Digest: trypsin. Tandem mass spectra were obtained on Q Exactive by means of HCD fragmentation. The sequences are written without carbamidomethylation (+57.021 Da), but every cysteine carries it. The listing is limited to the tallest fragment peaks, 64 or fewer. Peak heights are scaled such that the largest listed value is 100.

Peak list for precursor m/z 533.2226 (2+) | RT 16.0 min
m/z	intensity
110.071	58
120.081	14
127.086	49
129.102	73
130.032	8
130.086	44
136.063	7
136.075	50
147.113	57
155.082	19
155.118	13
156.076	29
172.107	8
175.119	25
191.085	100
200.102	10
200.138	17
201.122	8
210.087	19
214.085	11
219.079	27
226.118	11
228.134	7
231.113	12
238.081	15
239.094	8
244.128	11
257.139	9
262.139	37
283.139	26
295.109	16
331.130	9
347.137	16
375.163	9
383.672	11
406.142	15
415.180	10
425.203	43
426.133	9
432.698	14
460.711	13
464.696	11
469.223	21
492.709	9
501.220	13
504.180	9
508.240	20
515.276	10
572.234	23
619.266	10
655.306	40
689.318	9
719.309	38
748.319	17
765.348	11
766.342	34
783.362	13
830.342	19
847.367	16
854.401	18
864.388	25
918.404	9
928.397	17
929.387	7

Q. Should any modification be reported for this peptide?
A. Yes, it carries oxidation on M1 and oxidation on M5.

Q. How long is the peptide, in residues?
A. 8 residues.

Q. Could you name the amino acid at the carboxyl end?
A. The residue is lysine (K).

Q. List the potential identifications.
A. M(ox)AQFM(ox)YDK, probability 99%

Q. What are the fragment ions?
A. 120.081 = imm(F), 129.102 = y1-H2O, 130.086 = y1-NH3, 136.075 = imm(Y), 147.113 = y1, 155.082 = b2-CH4SO, 191.085 = a2, 219.079 = b2, 244.128 = y2-H2O, 262.139 = y2, 283.139 = b3-CH4SO, 347.137 = b3, 415.180 = y6-H2O++, 425.203 = y3, 426.133 = int(M(ox)YD), 501.220 = parent-CH4SO++, 508.240 = y4-CH4SO, 572.234 = y4, 655.306 = y5-CH4SO, 719.309 = y5, 783.362 = y6-CH4SO, 830.342 = y6-NH3, 847.367 = y6, 854.401 = y7-CH4SO, 918.404 = y7

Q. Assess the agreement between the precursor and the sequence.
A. The calculated m/z equals 533.2226; accordingly, the error equals -0.1 ppm.

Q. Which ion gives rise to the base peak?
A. m/z 191.085 is a2: the first 2 residues (MA), charge 1+, minus CO.